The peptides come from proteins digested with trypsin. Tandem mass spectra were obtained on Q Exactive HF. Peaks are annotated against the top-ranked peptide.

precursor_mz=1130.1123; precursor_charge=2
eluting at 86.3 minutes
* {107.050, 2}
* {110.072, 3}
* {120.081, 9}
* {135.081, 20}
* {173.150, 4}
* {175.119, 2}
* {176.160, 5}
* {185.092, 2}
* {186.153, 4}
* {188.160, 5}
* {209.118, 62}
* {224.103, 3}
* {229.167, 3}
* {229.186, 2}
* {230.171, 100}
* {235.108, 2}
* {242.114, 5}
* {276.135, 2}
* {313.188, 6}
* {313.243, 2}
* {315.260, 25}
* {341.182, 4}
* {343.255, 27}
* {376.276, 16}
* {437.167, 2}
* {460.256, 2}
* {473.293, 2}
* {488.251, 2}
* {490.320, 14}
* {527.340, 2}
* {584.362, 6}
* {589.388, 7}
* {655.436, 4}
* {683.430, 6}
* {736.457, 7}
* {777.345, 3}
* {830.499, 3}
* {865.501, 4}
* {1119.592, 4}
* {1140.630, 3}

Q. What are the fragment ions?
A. y1 = 376.276; y2 = 490.320; y3 = 589.388; y4 = 736.457; y5 = 865.501; y7 = 1140.630; b1 = 343.255; b3 = 527.340; b4 = 584.362; b5 = 683.430; b6 = 830.499; b9 = 1119.592; y2-NH3 = 473.293; a1 = 315.260; a5 = 655.436; internal PSG-H2O = 224.103; internal PSG = 242.114; internal PSGV = 341.182; internal FSSD = 437.167; internal PSGVF = 488.251; imm F = 120.081; whole tag = 230.171

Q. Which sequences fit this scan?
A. (tmt)-LPSGVFSSDFQEFVNK(tmt), probability 99%

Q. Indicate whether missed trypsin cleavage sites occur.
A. It has none.

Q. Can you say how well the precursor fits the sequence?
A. The error is +4.9 ppm, given a calculated m/z of 1130.1067.